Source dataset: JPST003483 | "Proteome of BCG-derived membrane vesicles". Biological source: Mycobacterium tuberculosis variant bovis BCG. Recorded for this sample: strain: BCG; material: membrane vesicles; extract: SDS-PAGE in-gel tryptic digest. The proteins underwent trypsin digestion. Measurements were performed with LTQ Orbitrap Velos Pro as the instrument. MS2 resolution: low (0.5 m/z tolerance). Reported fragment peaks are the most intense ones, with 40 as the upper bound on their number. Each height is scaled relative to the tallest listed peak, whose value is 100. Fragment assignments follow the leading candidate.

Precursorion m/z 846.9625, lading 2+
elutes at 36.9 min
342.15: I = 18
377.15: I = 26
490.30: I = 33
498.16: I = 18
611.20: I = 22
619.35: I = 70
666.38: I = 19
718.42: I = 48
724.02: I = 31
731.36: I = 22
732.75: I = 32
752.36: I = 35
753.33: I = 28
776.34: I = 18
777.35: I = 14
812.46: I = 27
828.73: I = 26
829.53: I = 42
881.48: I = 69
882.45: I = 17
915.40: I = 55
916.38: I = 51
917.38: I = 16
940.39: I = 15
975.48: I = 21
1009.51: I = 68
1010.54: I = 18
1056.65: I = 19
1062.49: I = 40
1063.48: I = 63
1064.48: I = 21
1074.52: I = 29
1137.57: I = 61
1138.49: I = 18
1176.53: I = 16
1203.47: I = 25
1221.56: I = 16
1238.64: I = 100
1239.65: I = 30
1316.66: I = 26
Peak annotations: 377.15 y3 +TTR, 490.30 y4 +L, 619.35 y5 +E, 718.42 y6 +V, 881.48 y7 +Y, 1009.51 y8 +Q, 1137.57 y9 +Q, 1238.64 y10 +T, 732.75 y12(2+) +LL, 342.15 b3 +LDL, 812.46 b7, 975.48 b8 +Y, 1074.52 b9 +V, 1203.47 b10 +E, 1316.66 b11 +L, 1221.56 y10-17, 666.38 b6-18, 1056.65 b9-18, 882.45 y7+i, 1010.54 y8+i, 1138.49 y9+i, 1239.65 y10+i
Match: LDLLTQQYVELTTR, probability 0.99
Formula: C75H125N19O25; Calculated mass: 1691.9094 Da; Error: +0.6 ppm; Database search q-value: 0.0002; Protein: UPF0603 protein Rv2345 (Rv2345, P9WFJ5); Residues: 324-337; Residues whose order the peaks leave open: L1-D2, T12-R14